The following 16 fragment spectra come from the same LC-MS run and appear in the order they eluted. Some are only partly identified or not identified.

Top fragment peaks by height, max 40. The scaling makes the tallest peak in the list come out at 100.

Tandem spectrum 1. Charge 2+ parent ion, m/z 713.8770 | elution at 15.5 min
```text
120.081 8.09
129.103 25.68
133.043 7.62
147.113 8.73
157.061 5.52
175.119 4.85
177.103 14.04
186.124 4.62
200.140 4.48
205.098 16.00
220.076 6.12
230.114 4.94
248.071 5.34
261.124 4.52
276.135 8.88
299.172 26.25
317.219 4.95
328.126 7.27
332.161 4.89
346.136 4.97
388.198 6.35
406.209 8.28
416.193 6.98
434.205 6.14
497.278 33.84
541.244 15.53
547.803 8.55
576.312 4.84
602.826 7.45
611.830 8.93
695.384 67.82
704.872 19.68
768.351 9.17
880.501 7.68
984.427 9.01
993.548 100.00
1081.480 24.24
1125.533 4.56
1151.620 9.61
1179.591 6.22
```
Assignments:
y1 +R 175.119
y7 695.384
y9 +GK 880.501
y10 +P[Oxidation] 993.548
y10^2 497.278
y11^2 +T 547.803
y12 +G 1151.620
y12^2 576.312
y13^2 +A 611.830
b2 +GF 205.098
b3 +A 276.135
b5 +GT 434.205
y13-H2O^2 602.826
b5-H2O 416.193
a2 177.103
a5 406.209
precursor-H2O^2 704.872
int(GK) 186.124
int(AGT) 230.114
int(P[Oxidation]GK) 299.172
F immonium 120.081
Suggested sequence: GFAGTP[Oxidation]GKP[Oxidation]GPVGPR [medium, 65%]

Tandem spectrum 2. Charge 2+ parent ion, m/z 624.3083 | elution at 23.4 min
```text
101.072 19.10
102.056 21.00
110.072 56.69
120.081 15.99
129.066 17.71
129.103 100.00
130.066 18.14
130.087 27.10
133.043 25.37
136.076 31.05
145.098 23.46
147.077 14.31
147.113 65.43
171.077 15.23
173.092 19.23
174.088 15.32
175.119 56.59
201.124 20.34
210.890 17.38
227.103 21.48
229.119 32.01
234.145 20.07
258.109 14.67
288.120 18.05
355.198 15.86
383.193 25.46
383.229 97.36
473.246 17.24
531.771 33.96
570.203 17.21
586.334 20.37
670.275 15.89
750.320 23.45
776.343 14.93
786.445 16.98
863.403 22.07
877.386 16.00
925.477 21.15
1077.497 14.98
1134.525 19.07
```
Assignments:
y1 +R 175.119
y4 +SPN 473.246
y5 +L 586.334
y7 +SI 786.445
a2 174.088
Suggested sequence: NSGDSSILSPNR picked at isotope +1 [medium, 70%]

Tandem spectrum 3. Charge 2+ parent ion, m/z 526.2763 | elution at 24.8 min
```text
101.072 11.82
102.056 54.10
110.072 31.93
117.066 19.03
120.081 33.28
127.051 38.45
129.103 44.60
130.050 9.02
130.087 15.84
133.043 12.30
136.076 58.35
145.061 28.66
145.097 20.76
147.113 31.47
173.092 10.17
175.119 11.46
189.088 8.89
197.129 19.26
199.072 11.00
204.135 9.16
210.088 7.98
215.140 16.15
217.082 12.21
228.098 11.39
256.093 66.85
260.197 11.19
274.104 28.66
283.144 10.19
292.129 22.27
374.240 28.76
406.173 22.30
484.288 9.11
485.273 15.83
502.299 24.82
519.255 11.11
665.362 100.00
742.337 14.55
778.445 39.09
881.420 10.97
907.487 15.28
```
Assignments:
y1 +K 147.113
y2 +L 260.197
y3 +N 374.240
y4 +Q 502.299
y5 +Y 665.362
y6 +I 778.445
y7 +E 907.487
b2 +GS 145.061
b3 +E 274.104
y1-H2O 129.103
y1-NH3 130.087
y4-H2O 484.288
y4-NH3 485.273
b2-H2O 127.051
b3-H2O 256.093
a2 117.066
int(SE-CO) 189.088
int(SE-H2O) 199.072
int(SE) 217.082
int(YQ) 292.129
int(YQN) 406.173
int(IYQN) 519.255
Q immonium 101.072
E immonium 102.056
Y immonium 136.076
Suggested sequence: GSEIYQNLK [high, 99%]
Modified residues: none
Mass error: +3.3 ppm
Matched intensity: 76%

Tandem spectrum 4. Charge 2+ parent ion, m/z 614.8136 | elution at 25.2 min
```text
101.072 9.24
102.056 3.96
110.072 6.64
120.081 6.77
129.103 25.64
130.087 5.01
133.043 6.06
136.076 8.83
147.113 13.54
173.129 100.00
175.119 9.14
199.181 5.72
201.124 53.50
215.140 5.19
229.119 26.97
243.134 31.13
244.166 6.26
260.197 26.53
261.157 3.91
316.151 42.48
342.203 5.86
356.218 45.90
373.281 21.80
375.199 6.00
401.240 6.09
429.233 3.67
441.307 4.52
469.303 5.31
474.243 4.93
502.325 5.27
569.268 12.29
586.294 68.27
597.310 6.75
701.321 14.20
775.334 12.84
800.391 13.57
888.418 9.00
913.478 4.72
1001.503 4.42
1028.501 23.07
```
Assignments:
y1 +K 147.113
y2 +N 261.157
y3 +N 375.199
y5 +PN 586.294
y6 +D 701.321
y7 +V 800.391
y8 +I 913.478
y9 +D 1028.501
b2 +TV 201.124
b3 +D 316.151
b4 +I 429.233
y1-H2O 129.103
y1-NH3 130.087
y5-NH3 569.268
a2 173.129
a4 401.240
int(DI) 229.119
Suggested sequence: TVDIVDPNNNK [high, 99%]
Modified residues: none
Mass error: +2.5 ppm
Matched intensity: 63%

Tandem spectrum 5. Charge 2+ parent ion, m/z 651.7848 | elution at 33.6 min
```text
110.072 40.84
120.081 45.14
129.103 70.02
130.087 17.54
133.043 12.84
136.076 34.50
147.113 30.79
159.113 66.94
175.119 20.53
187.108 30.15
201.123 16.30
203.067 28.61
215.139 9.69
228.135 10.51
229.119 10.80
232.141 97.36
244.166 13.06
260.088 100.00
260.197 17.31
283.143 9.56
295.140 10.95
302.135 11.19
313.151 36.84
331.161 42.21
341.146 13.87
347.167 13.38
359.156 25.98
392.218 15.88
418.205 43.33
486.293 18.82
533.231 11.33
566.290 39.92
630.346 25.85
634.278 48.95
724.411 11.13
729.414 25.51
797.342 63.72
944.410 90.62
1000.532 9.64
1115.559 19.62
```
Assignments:
y1 +R 175.119
y2 +G 232.141
y3 +N[Deamidated] 347.167
y4 +A 418.205
y5 +D 533.231
y6 +T 634.278
y7 +Y 797.342
y8 +F 944.410
b2 +SD 203.067
b3 +G 260.088
b4 +V 359.156
b4-H2O 341.146
a4 331.161
F immonium 120.081
Y immonium 136.076
Suggested sequence: SDGVFYTDAN[Deamidated]GR [high, 99%]
Modified residues: deamidation on N10
Mass error: +2.0 ppm
Matched intensity: 54%

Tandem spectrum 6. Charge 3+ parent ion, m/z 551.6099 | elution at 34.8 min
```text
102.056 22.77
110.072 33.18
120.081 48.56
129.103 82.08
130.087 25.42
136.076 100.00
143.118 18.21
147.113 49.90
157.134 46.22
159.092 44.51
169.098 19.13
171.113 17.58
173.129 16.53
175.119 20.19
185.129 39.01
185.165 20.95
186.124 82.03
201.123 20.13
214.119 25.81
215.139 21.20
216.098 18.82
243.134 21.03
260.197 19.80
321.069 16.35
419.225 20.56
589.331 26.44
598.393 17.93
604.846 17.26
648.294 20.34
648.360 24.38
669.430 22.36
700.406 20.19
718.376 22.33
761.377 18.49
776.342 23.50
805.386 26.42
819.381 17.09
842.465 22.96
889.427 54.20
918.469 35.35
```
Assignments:
y1 +K 147.113
y4 +SQG 419.225
y6 +GI 589.331
y7 +E 718.376
y1-H2O 129.103
y1-NH3 130.087
y2-H2O 186.124
E immonium 102.056
Y immonium 136.076
W immonium 159.092
Suggested sequence: KVDQNWYEGISQGK picked at isotope +1 [fairly high, 85%]
Modified residues: none
Matched intensity: 39%

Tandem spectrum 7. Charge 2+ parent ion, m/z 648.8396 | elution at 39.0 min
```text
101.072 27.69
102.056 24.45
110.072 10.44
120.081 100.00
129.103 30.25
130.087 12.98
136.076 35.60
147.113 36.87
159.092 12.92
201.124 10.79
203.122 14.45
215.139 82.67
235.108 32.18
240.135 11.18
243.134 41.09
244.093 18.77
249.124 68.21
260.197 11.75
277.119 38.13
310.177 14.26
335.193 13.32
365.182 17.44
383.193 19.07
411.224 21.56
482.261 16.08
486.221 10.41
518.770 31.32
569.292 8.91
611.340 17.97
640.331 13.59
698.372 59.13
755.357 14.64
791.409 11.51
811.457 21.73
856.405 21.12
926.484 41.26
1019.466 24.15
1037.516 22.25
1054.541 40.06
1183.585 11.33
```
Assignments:
y1 +K 147.113
y2 +Y 310.177
y3 +T 411.224
y5 +SL 611.340
y6 +S 698.372
y7 +I 811.457
y8 +D 926.484
y9 +Q 1054.541
y10 +E 1183.585
b2 +LE 243.134
b4 +QD 486.221
y1-H2O 129.103
y1-NH3 130.087
y9-NH3 1037.516
y9-H2O^2 518.770
b7-H2O 755.357
a2 215.139
precursor-NH3^2 640.331
int(IS) 201.124
int(QD) 244.093
Q immonium 101.072
E immonium 102.056
Y immonium 136.076
Suggested sequence: LEQDISSLTYK [high, 99%]
Modified residues: none
Mass error: +2.9 ppm
Matched intensity: 60%

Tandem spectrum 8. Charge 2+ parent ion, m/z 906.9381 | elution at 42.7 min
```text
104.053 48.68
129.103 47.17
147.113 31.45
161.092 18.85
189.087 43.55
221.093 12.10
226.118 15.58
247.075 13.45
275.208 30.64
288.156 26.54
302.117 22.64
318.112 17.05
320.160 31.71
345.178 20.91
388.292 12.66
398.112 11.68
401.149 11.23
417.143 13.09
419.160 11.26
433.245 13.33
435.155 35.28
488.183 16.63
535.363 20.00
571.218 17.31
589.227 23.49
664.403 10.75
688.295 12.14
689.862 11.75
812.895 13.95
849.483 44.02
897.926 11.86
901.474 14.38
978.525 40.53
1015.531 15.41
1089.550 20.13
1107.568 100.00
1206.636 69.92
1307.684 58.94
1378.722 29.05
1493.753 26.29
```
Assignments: no ion series assigned
Suggested sequence: unidentified

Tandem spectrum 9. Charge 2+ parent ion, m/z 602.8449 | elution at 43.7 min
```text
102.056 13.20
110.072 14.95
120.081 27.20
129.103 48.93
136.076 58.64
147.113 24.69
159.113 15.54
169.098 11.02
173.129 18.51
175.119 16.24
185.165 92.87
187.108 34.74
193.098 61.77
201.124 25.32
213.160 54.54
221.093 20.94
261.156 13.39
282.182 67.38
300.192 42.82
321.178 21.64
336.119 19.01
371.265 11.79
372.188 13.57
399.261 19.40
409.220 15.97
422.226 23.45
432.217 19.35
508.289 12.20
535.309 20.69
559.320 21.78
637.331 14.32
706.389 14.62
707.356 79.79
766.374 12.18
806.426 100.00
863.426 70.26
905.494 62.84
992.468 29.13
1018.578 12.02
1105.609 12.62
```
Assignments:
y1 +K 147.113
y3 +SS 321.178
y4 +T 422.226
y5 +L 535.309
y7 +GD 707.356
y8 +V 806.426
y9 +V 905.494
y10 +I 1018.578
y11 +S 1105.609
b2 +VS 187.108
b3 +I 300.192
b4 +V 399.261
y1-H2O 129.103
b2-H2O 169.098
b3-H2O 282.182
a2 159.113
a4 371.265
int(SI-CO) 173.129
int(IV-CO) 185.165
int(SI) 201.124
int(IV) 213.160
Suggested sequence: VSIVVGDLTSSK [high, 99%]
Modified residues: none
Mass error: +3.5 ppm
Matched intensity: 63%

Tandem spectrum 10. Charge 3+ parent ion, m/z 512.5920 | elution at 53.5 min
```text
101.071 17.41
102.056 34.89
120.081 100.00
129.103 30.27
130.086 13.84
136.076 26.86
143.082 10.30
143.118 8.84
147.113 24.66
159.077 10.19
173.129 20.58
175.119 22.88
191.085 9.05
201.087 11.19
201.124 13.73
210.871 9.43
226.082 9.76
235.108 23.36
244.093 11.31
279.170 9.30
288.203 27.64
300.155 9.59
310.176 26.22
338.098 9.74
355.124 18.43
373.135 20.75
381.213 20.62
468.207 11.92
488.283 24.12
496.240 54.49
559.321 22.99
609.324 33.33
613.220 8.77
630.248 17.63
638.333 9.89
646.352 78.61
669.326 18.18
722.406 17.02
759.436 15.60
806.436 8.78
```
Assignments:
y1 +K 147.113
y2 +Y 310.176
y3 +A 381.213
y4 +N[Deamidated] 496.240
y5 +L 609.324
y6 +L 722.406
b2 +EN 244.093
b3 +E 373.135
y1-H2O 129.103
y1-NH3 130.086
b2-H2O 226.082
b3-H2O 355.124
b4-H2O 468.207
a1 102.056
int(LN[Deamidated]A) 300.155
Q immonium 101.071
Y immonium 136.076
Suggested sequence: ENELQAELLN[Deamidated]AYK [high, 99%]
Modified residues: deamidation on N10
Mass error: +1.7 ppm
Matched intensity: 44%

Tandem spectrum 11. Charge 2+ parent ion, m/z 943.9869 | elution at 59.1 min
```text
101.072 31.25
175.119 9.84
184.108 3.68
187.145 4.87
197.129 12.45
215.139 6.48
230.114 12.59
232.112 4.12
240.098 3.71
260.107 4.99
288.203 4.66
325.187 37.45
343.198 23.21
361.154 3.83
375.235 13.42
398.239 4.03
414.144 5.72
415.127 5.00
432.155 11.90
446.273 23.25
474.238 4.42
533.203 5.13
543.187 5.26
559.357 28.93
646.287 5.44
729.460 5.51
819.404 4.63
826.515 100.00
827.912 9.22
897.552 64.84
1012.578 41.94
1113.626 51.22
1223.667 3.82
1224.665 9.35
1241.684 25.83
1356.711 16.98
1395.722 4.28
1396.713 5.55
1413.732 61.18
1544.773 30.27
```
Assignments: no ion series assigned
Suggested sequence: not identified

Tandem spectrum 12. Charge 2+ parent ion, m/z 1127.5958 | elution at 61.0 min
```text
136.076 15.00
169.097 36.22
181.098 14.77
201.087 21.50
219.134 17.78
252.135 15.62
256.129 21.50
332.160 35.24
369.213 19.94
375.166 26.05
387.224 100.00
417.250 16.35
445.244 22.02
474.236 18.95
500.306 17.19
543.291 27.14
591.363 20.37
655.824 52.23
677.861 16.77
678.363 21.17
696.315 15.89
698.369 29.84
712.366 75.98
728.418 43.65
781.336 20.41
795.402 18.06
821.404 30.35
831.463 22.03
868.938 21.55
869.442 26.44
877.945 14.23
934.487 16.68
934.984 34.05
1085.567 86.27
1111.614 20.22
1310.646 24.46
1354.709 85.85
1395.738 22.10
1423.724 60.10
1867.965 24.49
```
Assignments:
y2 +SL 219.134
y4 +PA 387.224
y5 +L 500.306
y8 +PSF 831.463
b5 591.363
b6 +H 728.418
b11 1310.646
b11^2 655.824
b12 +I 1423.724
b12^2 712.366
b15^2 +PSF 877.945
b16 +L 1867.965
b16^2 934.487
y4-H2O 369.213
b14-H2O^2 795.402
b15-H2O^2 868.938
a12 1395.738
int(PA) 169.097
int(PAS) 256.129
int(PSF) 332.160
int(IPSF) 445.244
int(PPC[Carbamidomethyl]NNI) 696.315
b15-H2O^2 iso1 869.442
b16^2 iso1 934.984
Suggested sequence: VILHQHPPC[Carbamidomethyl]NNIPSFLPASL [fairly high, 90%]
Modified residues: carbamidomethylation on C9
Mass error: +1.9 ppm
Matched intensity: 62%

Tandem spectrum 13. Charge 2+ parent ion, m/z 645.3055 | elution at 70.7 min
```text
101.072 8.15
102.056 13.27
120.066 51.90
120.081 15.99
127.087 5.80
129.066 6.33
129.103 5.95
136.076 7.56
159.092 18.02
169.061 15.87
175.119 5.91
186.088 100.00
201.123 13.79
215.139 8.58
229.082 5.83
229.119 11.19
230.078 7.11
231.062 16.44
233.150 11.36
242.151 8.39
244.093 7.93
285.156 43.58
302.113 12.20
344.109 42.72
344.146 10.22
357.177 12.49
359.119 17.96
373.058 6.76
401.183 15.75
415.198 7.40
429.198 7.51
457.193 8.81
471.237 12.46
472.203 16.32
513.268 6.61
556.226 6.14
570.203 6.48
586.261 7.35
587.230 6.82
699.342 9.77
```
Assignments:
y1 +T 120.066
y2 +L 233.150
b2 +GQ 186.088
b3 +V 285.156
b4 +W 471.237
b5 +D 586.261
b6 +L 699.342
y1-H2O 102.056
y2-H2O 215.139
b2-NH3 169.061
int(DL-CO) 201.123
int(DL) 229.119
int(DD) 231.062
int(LQ) 242.151
int(QD) 244.093
int(WD) 302.113
int(DDL) 344.146
int(DLQ) 357.177
int(QDD) 359.119
int(VWD) 401.183
int(WDL) 415.198
int(DLQD) 472.203
Q immonium 101.072
W immonium 159.092
Suggested sequence: GQVWDLQDDLT [high, 99%]
Modified residues: none
Mass error: +2.2 ppm
Matched intensity: 75%

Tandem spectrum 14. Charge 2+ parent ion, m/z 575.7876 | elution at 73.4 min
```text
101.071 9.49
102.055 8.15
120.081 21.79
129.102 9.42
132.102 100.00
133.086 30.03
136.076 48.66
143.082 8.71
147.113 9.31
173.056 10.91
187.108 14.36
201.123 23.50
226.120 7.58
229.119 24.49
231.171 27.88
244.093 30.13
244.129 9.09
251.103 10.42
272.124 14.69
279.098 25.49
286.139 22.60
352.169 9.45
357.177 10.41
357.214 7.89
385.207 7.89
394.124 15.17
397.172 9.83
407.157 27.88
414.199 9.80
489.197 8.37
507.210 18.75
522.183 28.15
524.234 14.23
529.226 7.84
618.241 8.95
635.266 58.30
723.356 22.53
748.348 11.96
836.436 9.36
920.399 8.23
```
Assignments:
y1 +L 132.102
y2 +V 231.171
b2 +ID 229.119
b4 +YD 507.210
b5 +Q 635.266
b6 +I 748.348
b8 +GD 920.399
y4-H2O 385.207
b4-H2O 489.197
b5-NH3 618.241
a2 201.123
int(GD) 173.056
int(DQ) 244.093
int(DY-CO) 251.103
int(GDV) 272.124
int(DY) 279.098
int(IGD) 286.139
int(DQI) 357.177
int(DYD) 394.124
int(YDQ) 407.157
int(DQIG) 414.199
int(DYDQ) 522.183
Q immonium 101.071
Y immonium 136.076
Suggested sequence: IDYDQIGDVL [high, 99%]
Modified residues: none
Mass error: +4.6 ppm
Matched intensity: 74%

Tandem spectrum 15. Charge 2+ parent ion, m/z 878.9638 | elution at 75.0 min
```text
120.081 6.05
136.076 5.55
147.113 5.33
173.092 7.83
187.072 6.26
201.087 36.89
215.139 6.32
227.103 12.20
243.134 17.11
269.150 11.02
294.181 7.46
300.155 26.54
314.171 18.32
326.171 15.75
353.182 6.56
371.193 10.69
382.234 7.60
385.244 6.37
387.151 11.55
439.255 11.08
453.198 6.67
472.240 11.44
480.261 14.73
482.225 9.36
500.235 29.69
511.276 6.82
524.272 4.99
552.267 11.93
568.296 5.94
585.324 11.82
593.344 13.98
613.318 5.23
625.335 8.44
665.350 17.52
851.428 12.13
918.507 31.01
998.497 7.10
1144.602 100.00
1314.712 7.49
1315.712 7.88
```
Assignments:
y1 +K 147.113
y2 +F 294.181
y3 +W 480.261
y4 +L 593.344
y7 +PEV 918.507
y9 +PE 1144.602
y11 +GI 1314.712
b2 +AE 201.087
b3 +I 314.171
b5 +EG 500.235
b6 +I 613.318
b5-H2O 482.225
a2 173.092
a5 472.240
a6 585.324
int(EG) 187.072
int(EI-CO) 215.139
int(PE) 227.103
int(EI) 243.134
int(IEG) 300.155
int(PEV) 326.171
int(PEVL) 439.255
int(PEPE) 453.198
int(PEPEV) 552.267
int(PEVLW) 625.335
int(PEPEVL) 665.350
F immonium 120.081
y11 iso1 1315.712
Suggested sequence: AEIEGIPEPEVLWFK [high, 99%]
Modified residues: none
Mass error: +2.7 ppm
Matched intensity: 83%

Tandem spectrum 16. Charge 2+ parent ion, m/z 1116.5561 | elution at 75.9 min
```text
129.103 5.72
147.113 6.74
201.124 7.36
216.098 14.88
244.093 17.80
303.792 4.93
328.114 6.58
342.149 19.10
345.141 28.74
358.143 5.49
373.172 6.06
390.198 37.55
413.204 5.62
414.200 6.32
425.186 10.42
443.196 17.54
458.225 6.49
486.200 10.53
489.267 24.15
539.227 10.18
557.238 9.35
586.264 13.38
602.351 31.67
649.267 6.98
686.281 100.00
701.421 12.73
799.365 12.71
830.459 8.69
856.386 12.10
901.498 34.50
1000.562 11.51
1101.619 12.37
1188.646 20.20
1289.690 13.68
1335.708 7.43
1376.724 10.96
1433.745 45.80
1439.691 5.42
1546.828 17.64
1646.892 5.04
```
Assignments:
y1 +K 147.113
y3 +NE 390.198
y4 +V 489.267
y5 +L 602.351
y6 +V 701.421
y7 +E 830.459
y8 +A 901.498
y9 +V 1000.562
y10 +T 1101.619
y11 +S 1188.646
y12 +T 1289.690
y13 +S 1376.724
y14 +G 1433.745
y15 +L 1546.828
b3 +C[Pyro-carbamidomethyl]VV 342.149
b4 +T 443.196
b5 +N 557.238
b6 +E 686.281
b7 +L 799.365
b8 +G 856.386
y1-H2O 129.103
y3-NH3 373.172
b4-H2O 425.186
b5-H2O 539.227
int(VT) 201.124
int(TN) 216.098
int(NE) 244.093
int(TNE) 345.141
int(NELG) 414.200
int(TNEL) 458.225
Suggested sequence: C[Pyro-carbamidomethyl]VVTNELGSTSTVAEVLVNEK [medium, 70%]

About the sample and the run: Sampled organism(s): Actinia fragacea. Experimental condition: extract: SDT buffer protein extract, trypsin digest. Digestion was done with trypsin. Instrument: Q Exactive HF; fragmentation: HCD.